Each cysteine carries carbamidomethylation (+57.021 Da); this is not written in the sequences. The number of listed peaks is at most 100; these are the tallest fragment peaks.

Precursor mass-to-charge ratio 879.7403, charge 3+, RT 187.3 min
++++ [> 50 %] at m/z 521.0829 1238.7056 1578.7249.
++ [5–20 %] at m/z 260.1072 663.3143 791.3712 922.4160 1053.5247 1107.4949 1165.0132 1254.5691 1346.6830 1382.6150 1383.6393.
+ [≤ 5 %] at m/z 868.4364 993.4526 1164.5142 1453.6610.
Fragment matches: y5 663.3143, y6 791.3712, y7 922.4160, y8 993.4526, y9 1107.4949, y10 1254.5691, y12 1382.6150, y13 1453.6610, y22++ 1164.5142, b9 868.4364, b11 1053.5247, b15 1383.6393, int. MAG 260.1072, y22++ M+1 1165.0132
Putative peptide: VPLASGDEVGQMAGAFNAMQSTYHR (90%)
Modified residues: none | Source protein: Methyl-accepting chemotaxis transducer (PP_2310, Q88KI0) | Species: Pseudomonas putida | Neutral mass: 2636.199 Da

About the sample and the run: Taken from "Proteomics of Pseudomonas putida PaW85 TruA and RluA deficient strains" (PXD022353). The sample derives from Pseudomonas putida KT2440. Conditions of this sample: strain: PaW85 (KT2440 isogenic); material: whole cells; genotype: wild type; medium: M9 glucose + casamino acids; time: mid-log phase. Peptides were generated by digestion with trypsin. Acquisition instrument: LTQ Orbitrap XL.